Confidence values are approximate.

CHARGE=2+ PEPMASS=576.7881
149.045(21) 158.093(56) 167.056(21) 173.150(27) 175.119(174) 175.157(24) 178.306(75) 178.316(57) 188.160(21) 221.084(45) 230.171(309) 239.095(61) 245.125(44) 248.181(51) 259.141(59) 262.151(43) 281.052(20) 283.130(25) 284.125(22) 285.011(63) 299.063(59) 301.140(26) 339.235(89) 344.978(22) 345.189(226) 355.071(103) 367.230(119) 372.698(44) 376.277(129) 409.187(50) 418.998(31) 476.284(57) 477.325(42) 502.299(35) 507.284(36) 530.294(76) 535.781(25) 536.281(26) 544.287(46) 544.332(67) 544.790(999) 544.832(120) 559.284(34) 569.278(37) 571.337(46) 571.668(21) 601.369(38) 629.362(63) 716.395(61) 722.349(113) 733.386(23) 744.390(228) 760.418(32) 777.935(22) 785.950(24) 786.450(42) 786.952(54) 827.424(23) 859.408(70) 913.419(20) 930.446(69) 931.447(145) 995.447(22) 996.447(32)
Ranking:
  [+229.1629]-HYVDM[+15.9949]SR, probability 99%
PTMs: a TMT 6/10/11-plex tag on the N-terminus and oxidation on M5
Chemical formula: C46[13C]4H78N13[15N]O15S
Explained intensity: 58%
Backbone bonds with an ion: 6 of 6
Measured neutral mass: 1151.562 Da
Explained peaks:
149.045(21) [unknown] 158.093(56) [y1-NH3] 167.056(21) [unknown] 173.150(27) [unknown] 175.119(174) [y1] 175.157(24) [unknown] 178.306(75) [unknown] 178.316(57) [unknown] 188.160(21) [unknown] 221.084(45) [unknown] 230.171(309) [tag ion] 239.095(61) [unknown] 245.125(44) [y2-NH3] 248.181(51) [unknown] 259.141(59) [unknown] 262.151(43) [y2] 281.052(20) [unknown] 283.130(25) [unknown] 284.125(22) [unknown] 285.011(63) [unknown] 299.063(59) [unknown] 301.140(26) [unknown] 339.235(89) [a1] 344.978(22) [unknown] 345.189(226) [y3-CH4SO] 355.071(103) [unknown] 367.230(119) [b1] 372.698(44) [b4++] 376.277(129) [unknown] 409.187(50) [y3] 418.998(31) [unknown] 476.284(57) [unknown] 477.325(42) [unknown] 502.299(35) [a2] 507.284(36) [unknown] 530.294(76) [b2] 535.781(25) [unknown] 536.281(26) [unknown] 544.287(46) [unknown] 544.332(67) [unknown] 544.790(999) [parent-CH4SO++] 544.832(120) [unknown] 559.284(34) [y5-CH4SO] 569.278(37) [unknown] 571.337(46) [unknown] 571.668(21) [unknown] 601.369(38) [a3] 629.362(63) [b3] 716.395(61) [a4] 722.349(113) [y6-CH4SO] 733.386(23) [unknown] 744.390(228) [b4] 760.418(32) [unknown] 777.935(22) [unknown] 785.950(24) [unknown] 786.450(42) [unknown] 786.952(54) [unknown] 827.424(23) [b5-CH4SO] 859.408(70) [unknown] 913.419(20) [unknown] 930.446(69) [unknown] 931.447(145) [unknown] 995.447(22) [unknown] 996.447(32) [unknown]

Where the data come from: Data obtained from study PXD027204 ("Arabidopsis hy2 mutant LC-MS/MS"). Biological source: Arabidopsis thaliana. Sample conditions: strain: Col-4; material: seedlings; genotype: wild type; medium: half-strength Murashige and Skoog, 1% sucrose, agar; fraction: 5. enzyme=trypsin. Instrument and fragmentation method: Orbitrap Fusion Lumos, HCD.